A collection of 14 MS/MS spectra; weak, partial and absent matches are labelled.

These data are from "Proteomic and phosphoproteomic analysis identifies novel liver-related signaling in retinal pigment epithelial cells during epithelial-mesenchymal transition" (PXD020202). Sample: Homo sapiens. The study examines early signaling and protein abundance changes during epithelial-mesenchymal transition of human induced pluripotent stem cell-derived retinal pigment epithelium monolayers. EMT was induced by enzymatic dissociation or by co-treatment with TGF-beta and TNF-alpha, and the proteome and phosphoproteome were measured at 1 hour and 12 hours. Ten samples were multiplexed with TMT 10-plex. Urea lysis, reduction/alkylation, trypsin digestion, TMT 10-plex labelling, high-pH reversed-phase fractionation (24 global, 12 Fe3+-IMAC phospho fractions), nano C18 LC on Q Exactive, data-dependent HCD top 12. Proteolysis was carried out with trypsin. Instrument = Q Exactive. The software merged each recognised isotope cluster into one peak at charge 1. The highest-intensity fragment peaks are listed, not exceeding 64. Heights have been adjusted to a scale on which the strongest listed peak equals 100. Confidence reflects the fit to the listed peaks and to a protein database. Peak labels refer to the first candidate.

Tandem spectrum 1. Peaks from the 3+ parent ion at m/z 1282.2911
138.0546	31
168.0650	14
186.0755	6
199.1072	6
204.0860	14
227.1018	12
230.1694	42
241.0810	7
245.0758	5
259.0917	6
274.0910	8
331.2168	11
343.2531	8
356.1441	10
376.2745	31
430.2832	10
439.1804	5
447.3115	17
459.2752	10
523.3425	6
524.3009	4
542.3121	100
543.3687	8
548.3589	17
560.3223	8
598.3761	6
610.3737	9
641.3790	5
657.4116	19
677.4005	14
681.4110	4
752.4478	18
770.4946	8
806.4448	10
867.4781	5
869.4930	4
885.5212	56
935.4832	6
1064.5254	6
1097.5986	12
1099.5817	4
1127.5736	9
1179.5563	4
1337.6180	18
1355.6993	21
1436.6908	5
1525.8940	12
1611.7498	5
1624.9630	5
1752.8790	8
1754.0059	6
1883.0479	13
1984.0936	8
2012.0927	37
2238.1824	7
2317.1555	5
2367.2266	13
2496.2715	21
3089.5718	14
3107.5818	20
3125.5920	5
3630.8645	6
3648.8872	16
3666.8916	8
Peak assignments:
230.1694: intact tag
331.2168: b1
376.2745: y1
459.2752: b2
523.3425: y2
542.3121: b3-H2O
560.3223: b3
610.3737: y3
681.4110: y4
752.4478: y5
867.4781: y6
1355.6993: y10
First choice: [TMT6plex]-TQTPPVS[Phospho]PAPQPTEERLPSS[Phospho]PVYEDAASFK[TMT6plex] (confidence 40%); or [TMT6plex]-TQT[Phospho]PPVS[Phospho]PAPQPTEERLPSSPVYEDAASFK[TMT6plex] (confidence 20%); or [TMT6plex]-TQT[Phospho]PPVSPAPQPTEERLPSS[Phospho]PVYEDAASFK[TMT6plex] (confidence 5%); or [TMT6plex]-TQTPPVS[Phospho]PAPQPTEERLPS[Phospho]SPVYEDAASFK[TMT6plex] (confidence 5%)

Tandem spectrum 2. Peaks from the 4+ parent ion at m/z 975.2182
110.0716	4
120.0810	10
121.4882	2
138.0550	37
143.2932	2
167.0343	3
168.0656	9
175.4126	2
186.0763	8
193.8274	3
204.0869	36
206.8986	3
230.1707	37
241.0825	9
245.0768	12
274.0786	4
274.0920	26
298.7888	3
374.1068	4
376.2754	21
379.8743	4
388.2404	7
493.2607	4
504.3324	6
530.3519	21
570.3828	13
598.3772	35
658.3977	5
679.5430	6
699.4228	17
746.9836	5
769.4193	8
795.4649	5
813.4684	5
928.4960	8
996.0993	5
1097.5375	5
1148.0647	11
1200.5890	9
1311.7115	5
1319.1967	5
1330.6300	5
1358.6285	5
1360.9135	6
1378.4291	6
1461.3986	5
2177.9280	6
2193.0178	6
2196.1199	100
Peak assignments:
120.0810: imm(F)
230.1707: intact tag
245.0768: internal ED
376.2754: y1
388.2404: b2
530.3519: y3
570.3828: a4
598.3772: b4
699.4228: b5
795.4649: b6-H2O
813.4684: b6
928.4960: b7
1097.5375: b9-NH3
1330.6300: a11
1358.6285: b11
2196.1199: y16-H3PO4
First choice: [TMT6plex]-ASPITNDGEDEFVPSDGLDK[TMT6plex]DEYTFS[Phospho]PGK[TMT6plex] (confidence 75%); or [TMT6plex]-ASPITNDGEDEFVPSDGLDK[TMT6plex]DEY[Phospho]TFSPGK[TMT6plex] (confidence 5%); or [TMT6plex]-ASPITNDGEDEFVPSDGLDK[TMT6plex]DEYT[Phospho]FSPGK[TMT6plex] (confidence 5%)
Protein's organism: Homo sapiens

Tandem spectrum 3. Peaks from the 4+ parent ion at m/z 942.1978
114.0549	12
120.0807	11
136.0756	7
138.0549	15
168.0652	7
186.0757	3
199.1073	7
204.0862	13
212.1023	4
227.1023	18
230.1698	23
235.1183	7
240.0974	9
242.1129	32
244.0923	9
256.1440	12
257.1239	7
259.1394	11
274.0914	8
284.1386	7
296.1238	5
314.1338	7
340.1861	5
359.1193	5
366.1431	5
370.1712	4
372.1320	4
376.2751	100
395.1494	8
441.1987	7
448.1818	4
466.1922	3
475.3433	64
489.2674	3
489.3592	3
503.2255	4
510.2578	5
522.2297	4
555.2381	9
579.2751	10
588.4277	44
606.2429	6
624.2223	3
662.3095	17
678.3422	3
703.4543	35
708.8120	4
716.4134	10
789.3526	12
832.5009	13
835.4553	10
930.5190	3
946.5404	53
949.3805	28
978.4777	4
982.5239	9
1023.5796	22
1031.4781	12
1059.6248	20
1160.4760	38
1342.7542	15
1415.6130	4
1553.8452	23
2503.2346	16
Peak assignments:
114.0549: b1
199.1073: internal PE-CO
212.1023: internal NP
227.1023: internal PE
230.1698: intact tag
235.1183: internal PH
242.1129: b2
244.0923: internal NE
256.1440: internal PW-CO
257.1239: internal QQ
284.1386: internal PW
296.1238: internal PDT-H2O
314.1338: internal PDT
359.1193: internal NED
370.1712: b3
372.1320: internal C[Carbamidomethyl]PN
376.2751: y1
395.1494: internal PHC[Carbamidomethyl]
441.1987: internal PEVD
475.3433: y2
555.2381: internal PEVDN
588.4277: y3
606.2429: internal PHC[Carbamidomethyl]PN
703.4543: y4
832.5009: y5
946.5404: y6
1059.6248: y7
1342.7542: y9
1553.8452: y11
First choice: [Acetyl]-AQQTS[Phospho]PDTLTVPEVDNPHC[Carbamidomethyl]PNPWLNEDLVK[TMT6plex] (confidence 65%); or [Acetyl]-AQQT[Phospho]SPDTLTVPEVDNPHC[Carbamidomethyl]PNPWLNEDLVK[TMT6plex] (confidence 10%); or [Acetyl]-AQQTSPDT[Phospho]LTVPEVDNPHC[Carbamidomethyl]PNPWLNEDLVK[TMT6plex] (confidence 5%); or [Acetyl]-AQQTSPDTLT[Phospho]VPEVDNPHC[Carbamidomethyl]PNPWLNEDLVK[TMT6plex] (confidence 5%)

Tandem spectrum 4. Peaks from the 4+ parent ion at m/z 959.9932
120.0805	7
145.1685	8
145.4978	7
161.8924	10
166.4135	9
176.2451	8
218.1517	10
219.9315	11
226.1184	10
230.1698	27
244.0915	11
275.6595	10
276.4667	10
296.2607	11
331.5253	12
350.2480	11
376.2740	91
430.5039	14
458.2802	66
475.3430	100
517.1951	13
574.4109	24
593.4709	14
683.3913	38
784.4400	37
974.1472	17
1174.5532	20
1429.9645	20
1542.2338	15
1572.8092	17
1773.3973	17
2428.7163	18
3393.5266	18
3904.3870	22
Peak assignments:
120.0805: imm(F)
226.1184: internal PQ
230.1698: intact tag
244.0915: internal DQ
376.2740: y1
458.2802: b2
475.3430: y2
574.4109: y3
683.3913: b4
784.4400: b5
1174.5532: b8
First choice: [TMT6plex]-DLPQTM[Oxidation]DQIQDQFNDLVISDGSSLEDLVVK[TMT6plex] (confidence 60%)

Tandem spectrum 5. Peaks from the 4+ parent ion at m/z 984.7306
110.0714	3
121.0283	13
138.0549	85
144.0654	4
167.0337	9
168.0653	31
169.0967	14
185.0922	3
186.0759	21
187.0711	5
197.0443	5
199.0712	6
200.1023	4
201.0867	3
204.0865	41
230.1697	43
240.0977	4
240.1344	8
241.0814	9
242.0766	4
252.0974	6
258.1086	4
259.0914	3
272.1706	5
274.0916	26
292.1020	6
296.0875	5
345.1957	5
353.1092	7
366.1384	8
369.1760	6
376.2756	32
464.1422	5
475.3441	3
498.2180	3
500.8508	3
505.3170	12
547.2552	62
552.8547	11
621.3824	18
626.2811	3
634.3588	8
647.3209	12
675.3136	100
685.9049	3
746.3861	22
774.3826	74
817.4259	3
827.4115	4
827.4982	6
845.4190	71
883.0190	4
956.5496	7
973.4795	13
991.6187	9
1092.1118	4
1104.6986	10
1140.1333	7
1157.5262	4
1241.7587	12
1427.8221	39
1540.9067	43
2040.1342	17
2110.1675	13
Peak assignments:
110.0714: imm(H)
169.0967: internal PA
187.0711: internal GE
200.1023: internal AQ
201.0867: internal AE
230.1697: intact tag
240.0977: internal EQ-H2O
240.1344: internal PAA
241.0814: internal EE-H2O
258.1086: internal EQ
259.0914: internal EE
345.1957: b1
369.1760: internal PAAE
376.2756: y1
498.2180: internal PAAEE
505.3170: y2
547.2552: b3
552.8547: y5^2
621.3824: y6^2
626.2811: internal PAAEEQ
634.3588: y3
647.3209: a4
675.3136: b4
685.9049: y7^2
746.3861: a5
774.3826: b5
817.4259: a6
827.4115: b6-H2O
827.4982: y10^2
845.4190: b6
883.0190: y11-NH3^2
973.4795: b7
991.6187: y4
1104.6986: y5
1140.1333: y16^2
1157.5262: b9-H2O
1241.7587: y6
1427.8221: y8
1540.9067: y9
2040.1342: y13
First choice: [TMT6plex]-DSDQVAQSDGEES[Phospho]PAAEEQLLGEHIK[TMT6plex]EEK[TMT6plex] (confidence 60%); or [TMT6plex]-DSDQVAQS[Phospho]DGEESPAAEEQLLGEHIK[TMT6plex]EEK[TMT6plex] (confidence 35%)
Protein's organism: Homo sapiens

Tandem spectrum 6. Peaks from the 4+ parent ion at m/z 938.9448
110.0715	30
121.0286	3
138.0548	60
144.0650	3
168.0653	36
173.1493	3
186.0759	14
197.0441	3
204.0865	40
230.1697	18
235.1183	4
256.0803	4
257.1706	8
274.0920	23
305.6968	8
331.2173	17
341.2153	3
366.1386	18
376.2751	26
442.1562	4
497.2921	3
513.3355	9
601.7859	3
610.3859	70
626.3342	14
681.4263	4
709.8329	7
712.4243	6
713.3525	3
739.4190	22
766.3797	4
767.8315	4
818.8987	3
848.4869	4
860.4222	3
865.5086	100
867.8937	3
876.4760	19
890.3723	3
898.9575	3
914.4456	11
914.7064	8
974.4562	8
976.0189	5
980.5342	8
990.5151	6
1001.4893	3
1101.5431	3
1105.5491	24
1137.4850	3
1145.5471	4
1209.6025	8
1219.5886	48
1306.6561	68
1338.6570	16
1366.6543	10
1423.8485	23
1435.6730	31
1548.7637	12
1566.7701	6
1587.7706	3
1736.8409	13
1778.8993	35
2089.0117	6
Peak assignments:
110.0715: imm(H)
230.1697: intact tag
235.1183: internal HP
257.1706: y2^2
305.6968: y3^2
331.2173: b1
341.2153: y4^2
376.2751: y1
442.1562: internal PNDD
497.2921: b3-H3PO4
513.3355: y2
610.3859: y3
626.3342: b4-H3PO4
681.4263: y4
713.3525: y11-H2O^2
739.4190: b5-H3PO4
848.4869: y6-NH3
865.5086: y6
876.4760: b6-H3PO4
914.4456: parent-H3PO4^4
974.4562: b6
980.5342: y7
990.5151: b7-H3PO4
1001.4893: y17^2
1101.5431: y19^2
1105.5491: b8-H3PO4
1209.6025: y9
1219.5886: b9-H3PO4
1306.6561: y10
1366.6543: b10-H3PO4
1566.7701: b12-H3PO4
1587.7706: y13
2089.0117: y18
First choice: [TMT6plex]-TPS[Phospho]ELHNDNFSLSTIAEGSHPNDDPSAPHK[TMT6plex] (confidence 95%)
Formula: C152[13C]8H245N42[15N]2O58P | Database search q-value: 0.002

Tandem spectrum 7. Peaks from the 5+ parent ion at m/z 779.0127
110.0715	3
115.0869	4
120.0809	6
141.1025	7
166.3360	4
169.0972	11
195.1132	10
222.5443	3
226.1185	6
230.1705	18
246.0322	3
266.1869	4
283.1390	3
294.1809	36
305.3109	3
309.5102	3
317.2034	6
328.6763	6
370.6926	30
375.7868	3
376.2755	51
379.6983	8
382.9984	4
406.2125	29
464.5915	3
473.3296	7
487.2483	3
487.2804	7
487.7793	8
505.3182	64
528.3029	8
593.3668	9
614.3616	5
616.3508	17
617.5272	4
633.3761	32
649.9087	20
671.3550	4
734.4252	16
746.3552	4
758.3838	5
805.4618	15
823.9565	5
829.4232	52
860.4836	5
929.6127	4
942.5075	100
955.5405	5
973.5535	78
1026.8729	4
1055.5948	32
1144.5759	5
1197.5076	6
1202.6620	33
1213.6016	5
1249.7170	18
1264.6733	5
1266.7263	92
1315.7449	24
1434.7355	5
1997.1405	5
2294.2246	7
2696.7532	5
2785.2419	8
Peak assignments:
110.0715: imm(H)
120.0809: imm(F)
141.1025: internal PA-CO
169.0972: internal PA
195.1132: internal PP
226.1185: internal PQ
230.1705: intact tag
283.1390: internal GPQ
294.1809: internal PPV
317.2034: b1
376.2755: y1
487.2804: y7^2
505.3182: y2
528.3029: y8-NH3^2
616.3508: y3-NH3
633.3761: y3
671.3550: b4
734.4252: y4
758.3838: b5
805.4618: y5
829.4232: b6
942.5075: b7
955.5405: y7-H2O
973.5535: y7
1055.5948: b8
1202.6620: b9
1266.7263: y10
1315.7449: b10
First choice: [TMT6plex]-SPQESALLFIPVHS[Phospho]PSTEGPQLPPVPAATQEK[TMT6plex] (confidence 70%); or [TMT6plex]-SPQESALLFIPVHSPS[Phospho]TEGPQLPPVPAATQEK[TMT6plex] (confidence 10%); or [TMT6plex]-SPQESALLFIPVHSPST[Phospho]EGPQLPPVPAATQEK[TMT6plex] (confidence 10%)
Protein's organism: Homo sapiens

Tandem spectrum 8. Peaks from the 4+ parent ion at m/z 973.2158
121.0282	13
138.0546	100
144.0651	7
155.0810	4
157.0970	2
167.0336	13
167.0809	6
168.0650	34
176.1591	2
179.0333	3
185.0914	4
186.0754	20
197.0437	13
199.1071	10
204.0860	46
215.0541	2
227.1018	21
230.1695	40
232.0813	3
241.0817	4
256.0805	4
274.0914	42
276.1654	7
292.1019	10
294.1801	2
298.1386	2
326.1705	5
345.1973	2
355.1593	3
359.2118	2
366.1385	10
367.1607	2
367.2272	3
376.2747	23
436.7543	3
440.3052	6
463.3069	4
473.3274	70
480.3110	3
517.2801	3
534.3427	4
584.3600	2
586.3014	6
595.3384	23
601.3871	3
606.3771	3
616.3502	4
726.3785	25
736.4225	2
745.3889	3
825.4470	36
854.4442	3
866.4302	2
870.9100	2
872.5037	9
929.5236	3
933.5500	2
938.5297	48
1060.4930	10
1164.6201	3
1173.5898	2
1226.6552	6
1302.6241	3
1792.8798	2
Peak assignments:
230.1695: intact tag
298.1386: internal PEA
326.1705: internal PEV
355.1593: internal PEAG
367.2272: b1
376.2747: y1
436.7543: y6^2
473.3274: y2
480.3110: b2
584.3600: y3-NH3
595.3384: b3
601.3871: y3
726.3785: b4
825.4470: b5
872.5037: y6
929.5236: y7
938.5297: b6
1164.6201: b8
1226.6552: y10
First choice: [TMT6plex]-HLDMVLPEVASSC[Carbamidomethyl]GPSTS[Phospho]PSNTSPEAGPSSQPK[TMT6plex] (confidence 30%); or [TMT6plex]-HLDMVLPEVASSC[Carbamidomethyl]GPSTSPSNTS[Phospho]PEAGPSSQPK[TMT6plex] (confidence 25%); or [TMT6plex]-HLDMVLPEVASSC[Carbamidomethyl]GPS[Phospho]TSPSNTSPEAGPSSQPK[TMT6plex] (confidence 5%); or [TMT6plex]-HLDMVLPEVAS[Phospho]SC[Carbamidomethyl]GPSTSPSNTSPEAGPSSQPK[TMT6plex] (confidence 5%)

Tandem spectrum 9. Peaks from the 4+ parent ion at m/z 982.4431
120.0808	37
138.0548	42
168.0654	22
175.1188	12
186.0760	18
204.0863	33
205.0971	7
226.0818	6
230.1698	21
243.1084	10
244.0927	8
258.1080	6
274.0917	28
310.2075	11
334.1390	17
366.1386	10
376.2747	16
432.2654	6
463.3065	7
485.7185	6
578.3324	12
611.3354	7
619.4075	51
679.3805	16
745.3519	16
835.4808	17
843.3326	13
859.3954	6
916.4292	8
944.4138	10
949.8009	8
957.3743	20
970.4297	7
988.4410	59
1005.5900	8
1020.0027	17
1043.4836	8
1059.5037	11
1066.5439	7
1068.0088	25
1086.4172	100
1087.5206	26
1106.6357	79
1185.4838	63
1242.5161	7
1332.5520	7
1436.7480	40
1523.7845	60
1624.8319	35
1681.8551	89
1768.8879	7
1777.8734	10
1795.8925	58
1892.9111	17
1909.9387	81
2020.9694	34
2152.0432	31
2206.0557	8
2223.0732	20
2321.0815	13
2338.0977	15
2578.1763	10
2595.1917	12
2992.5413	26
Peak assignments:
120.0808: imm(F)
175.1188: y1
205.0971: internal FG
226.0818: internal NE-H2O
230.1698: intact tag
243.1084: internal NQ
244.0927: internal NE
258.1080: internal GEA
310.2075: y3^2
334.1390: internal FGE
432.2654: b2
611.3354: y9^2
619.4075: y3
745.3519: b5-H3PO4
835.4808: y5
843.3326: b5
859.3954: b6-H3PO4
957.3743: b6
988.4410: b7-H3PO4
1005.5900: y7
1068.0088: y18-NH3^2
1086.4172: b7
1106.6357: y8
1185.4838: b8
1332.5520: b9
1436.7480: y11
1523.7845: y12
1624.8319: y13
1681.8551: y14
1777.8734: y15-H2O
1795.8925: y15
1892.9111: y16-NH3
1909.9387: y16
2020.9694: y17-NH3
2152.0432: y18
2206.0557: y19-NH3
2223.0732: y19
2321.0815: y20-NH3
2338.0977: y20
2578.1763: y23-NH3
2595.1917: y23
First choice: [TMT6plex]-TTS[Phospho]EDNEVFGEADANQNNGTSSQDTAVTDSK[TMT6plex]R (confidence 90%); or [TMT6plex]-T[Phospho]TSEDNEVFGEADANQNNGTSSQDTAVTDSK[TMT6plex]R (confidence 5%)
Formula: C149[13C]8H251N44[15N]2O69P | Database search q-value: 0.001 | Protein's organism: Homo sapiens

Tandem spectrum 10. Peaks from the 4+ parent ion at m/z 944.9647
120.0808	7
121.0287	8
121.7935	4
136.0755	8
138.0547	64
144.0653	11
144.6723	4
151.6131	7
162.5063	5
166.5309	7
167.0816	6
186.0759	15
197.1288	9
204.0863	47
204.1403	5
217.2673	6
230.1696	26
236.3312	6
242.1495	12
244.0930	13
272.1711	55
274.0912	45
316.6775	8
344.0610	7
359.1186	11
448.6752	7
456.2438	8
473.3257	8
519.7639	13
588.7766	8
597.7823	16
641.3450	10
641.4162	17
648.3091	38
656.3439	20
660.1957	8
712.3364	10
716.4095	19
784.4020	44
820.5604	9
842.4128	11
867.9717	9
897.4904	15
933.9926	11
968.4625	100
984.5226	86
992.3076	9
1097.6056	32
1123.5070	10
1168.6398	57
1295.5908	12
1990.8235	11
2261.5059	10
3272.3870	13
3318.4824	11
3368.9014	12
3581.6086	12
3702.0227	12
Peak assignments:
136.0755: imm(Y)
230.1696: intact tag
242.1495: internal QL
244.0930: internal DQ
272.1711: y2
359.1186: internal DQD
456.2438: internal LQVD
641.3450: b5
656.3439: y5
784.4020: y6
842.4128: b8
897.4904: y7
968.4625: b10-H3PO4
984.5226: y8
1097.6056: y9
1168.6398: y10
1295.5908: b13-H3PO4
First choice: [TMT6plex]-GPGAEGGSGS[Phospho]PETQLQVDQDYLIALSLQQQQPR (confidence 85%)
Formula: C155[13C]4H256N44[15N]O59P | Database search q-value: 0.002 | Protein's organism: Homo sapiens

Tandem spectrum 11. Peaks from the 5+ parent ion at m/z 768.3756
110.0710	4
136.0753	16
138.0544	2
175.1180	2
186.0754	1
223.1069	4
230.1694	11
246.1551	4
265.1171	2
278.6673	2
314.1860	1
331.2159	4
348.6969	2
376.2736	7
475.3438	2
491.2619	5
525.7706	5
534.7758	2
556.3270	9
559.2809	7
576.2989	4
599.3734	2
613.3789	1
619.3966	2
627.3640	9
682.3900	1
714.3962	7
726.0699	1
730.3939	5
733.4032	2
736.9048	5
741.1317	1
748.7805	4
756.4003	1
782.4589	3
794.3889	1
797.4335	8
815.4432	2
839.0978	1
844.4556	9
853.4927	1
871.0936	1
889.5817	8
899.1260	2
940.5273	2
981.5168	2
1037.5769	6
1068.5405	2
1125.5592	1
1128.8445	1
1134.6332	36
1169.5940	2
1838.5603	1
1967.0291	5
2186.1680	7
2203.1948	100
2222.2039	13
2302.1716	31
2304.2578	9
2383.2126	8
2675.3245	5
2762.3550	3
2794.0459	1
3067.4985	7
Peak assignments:
136.0753: imm(Y)
175.1180: y1
223.1069: y4-NH3^2
230.1694: intact tag
246.1551: y2
331.2159: b1
556.3270: b3
559.2809: y5
599.3734: a4
627.3640: b4
714.3962: b5
748.7805: parent-H3PO4^5
797.4335: b6-H2O
815.4432: b6
1967.0291: y13-H3PO4
2383.2126: y17-H3PO4
2675.3245: y19-H3PO4
2762.3550: y20-H3PO4
First choice: [TMT6plex]-TPQASTYSYETSDLC[Carbamidomethyl]YTAEK[TMT6plex]K[TMT6plex]S[Phospho]PSEAR (confidence 70%); or [TMT6plex]-TPQASTYSYETSDLC[Carbamidomethyl]YT[Phospho]AEK[TMT6plex]K[TMT6plex]SPSEAR (confidence 10%)

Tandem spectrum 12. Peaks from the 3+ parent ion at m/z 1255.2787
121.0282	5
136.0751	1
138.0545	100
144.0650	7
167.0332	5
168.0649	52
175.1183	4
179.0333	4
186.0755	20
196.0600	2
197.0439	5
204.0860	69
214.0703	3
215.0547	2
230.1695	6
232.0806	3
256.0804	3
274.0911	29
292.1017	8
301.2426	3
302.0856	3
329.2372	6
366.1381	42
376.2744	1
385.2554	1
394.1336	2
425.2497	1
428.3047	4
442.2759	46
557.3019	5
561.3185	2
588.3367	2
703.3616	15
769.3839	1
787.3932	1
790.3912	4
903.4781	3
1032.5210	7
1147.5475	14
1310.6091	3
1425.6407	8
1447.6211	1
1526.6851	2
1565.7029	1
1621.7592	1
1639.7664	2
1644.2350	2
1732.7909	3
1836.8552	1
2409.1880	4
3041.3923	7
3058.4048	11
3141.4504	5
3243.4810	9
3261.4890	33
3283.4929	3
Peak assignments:
175.1183: y1
230.1695: intact tag
385.2554: y3
1310.6091: b11
3261.4890: b30-NH3
First choice: [TMT6plex]-S[Phospho]GTVTTGQAPTSGPDAPFTTGVMVFT[Phospho]PGLITLPR (confidence 20%); or [TMT6plex]-VTGAEQGLQVSGLPDSAAPEGGAAHTNDQRRC[Carbamidomethyl]QR as its M+1 isotope (confidence 10%); or [TMT6plex]-SGTVT[Phospho]TGQAPTSGPDAPFTTGVMVFT[Phospho]PGLITLPR (confidence 5%); or [TMT6plex]-S[Phospho]GTVTTGQAPTSGPDAPFTTGVMVFTPGLIT[Phospho]LPR (confidence 5%)

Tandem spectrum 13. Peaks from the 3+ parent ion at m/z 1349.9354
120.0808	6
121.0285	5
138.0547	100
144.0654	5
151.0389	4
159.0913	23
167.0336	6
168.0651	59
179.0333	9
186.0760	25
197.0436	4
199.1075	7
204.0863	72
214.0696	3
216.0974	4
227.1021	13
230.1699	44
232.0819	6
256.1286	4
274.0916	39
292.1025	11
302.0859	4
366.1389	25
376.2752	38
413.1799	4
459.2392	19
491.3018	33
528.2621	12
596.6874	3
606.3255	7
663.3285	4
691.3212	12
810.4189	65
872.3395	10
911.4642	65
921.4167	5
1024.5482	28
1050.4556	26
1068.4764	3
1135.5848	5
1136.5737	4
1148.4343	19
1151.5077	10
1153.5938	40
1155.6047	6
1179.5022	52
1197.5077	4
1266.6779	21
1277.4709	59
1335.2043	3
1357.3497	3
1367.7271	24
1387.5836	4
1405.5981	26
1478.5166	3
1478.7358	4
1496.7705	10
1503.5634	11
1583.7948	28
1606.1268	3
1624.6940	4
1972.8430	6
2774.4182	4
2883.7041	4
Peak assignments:
120.0808: imm(F)
159.0913: imm(W)
199.1075: internal PT
216.0974: internal SQ
227.1021: internal EP
230.1699: intact tag
256.1286: internal GPT
376.2752: y1
413.1799: internal PEW
459.2392: b2
491.3018: y2
528.2621: b3-H3PO4
606.3255: y3
691.3212: b4-H3PO4
810.4189: y5
872.3395: b5-H2O
911.4642: y6
921.4167: b6-H3PO4
1024.5482: y7
1050.4556: b7-H3PO4
1135.5848: y8-H2O
1136.5737: y8-NH3
1148.4343: b7
1153.5938: y8
1179.5022: b8-H3PO4
1266.6779: y9
1277.4709: b8
1367.7271: y10
1405.5981: b10-H3PO4
1496.7705: y11
1503.5634: b10
1583.7948: y12
First choice: [TMT6plex]-NDS[Phospho]YTEEEPEWFSAGPTSQSETIELTGFDDK[TMT6plex] (confidence 95%); or [TMT6plex]-NDSYT[Phospho]EEEPEWFSAGPTSQSETIELTGFDDK[TMT6plex] (confidence 5%)
Formula: C168[13C]8H258N37[15N]2O68P | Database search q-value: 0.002 | Protein's organism: Homo sapiens

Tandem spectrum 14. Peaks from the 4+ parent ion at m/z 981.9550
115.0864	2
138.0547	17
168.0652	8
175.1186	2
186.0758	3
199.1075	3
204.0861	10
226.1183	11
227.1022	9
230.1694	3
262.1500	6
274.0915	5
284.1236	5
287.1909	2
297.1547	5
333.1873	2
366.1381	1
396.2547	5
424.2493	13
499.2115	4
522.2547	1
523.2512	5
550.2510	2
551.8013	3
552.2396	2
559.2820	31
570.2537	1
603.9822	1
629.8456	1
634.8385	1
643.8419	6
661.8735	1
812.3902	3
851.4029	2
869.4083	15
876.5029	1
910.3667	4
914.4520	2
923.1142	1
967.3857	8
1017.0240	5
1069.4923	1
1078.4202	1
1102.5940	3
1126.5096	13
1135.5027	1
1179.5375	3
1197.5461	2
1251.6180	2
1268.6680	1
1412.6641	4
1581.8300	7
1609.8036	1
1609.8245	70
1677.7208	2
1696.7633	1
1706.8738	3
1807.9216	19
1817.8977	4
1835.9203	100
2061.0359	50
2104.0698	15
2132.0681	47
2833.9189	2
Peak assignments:
175.1186: y1
199.1075: internal PE-CO
226.1183: internal PQ
227.1022: internal PE
230.1694: intact tag
262.1500: y2
284.1236: internal PEG
287.1909: b1
297.1547: internal PAQ
333.1873: y3
396.2547: a2
424.2493: b2
499.2115: internal PEGSQ
523.2512: internal PEPQA
550.2510: internal PPEPE
551.8013: b8^2
559.2820: y5
570.2537: internal PEGSQA
634.8385: b10-H2O^2
643.8419: b10^2
812.3902: y8-H3PO4
869.4083: y9-H3PO4
876.5029: b6
910.3667: y8
967.3857: y9
1069.4923: y11-H3PO4
1078.4202: y10-H2O
1102.5940: b8
1126.5096: y12-H3PO4
1135.5027: y33^3
1197.5461: y13-H3PO4
1251.6180: b22^2
1268.6680: b10-H2O
1581.8300: a13
1609.8245: b13
1706.8738: b14
1807.9216: a15
1817.8977: b15-H2O
1835.9203: b15
2061.0359: b17
2104.0698: a18
2132.0681: b18
First choice: [TMT6plex]-GHPAQRPEPSPPEPEPQAPEGSQAGAEGPSS[Phospho]PEASR (confidence 90%); or [TMT6plex]-GHPAQRPEPSPPEPEPQAPEGSQAGAEGPS[Phospho]SPEASR (confidence 10%)
Formula: C159[13C]4H252N48[15N]O62P | Protein's organism: Homo sapiens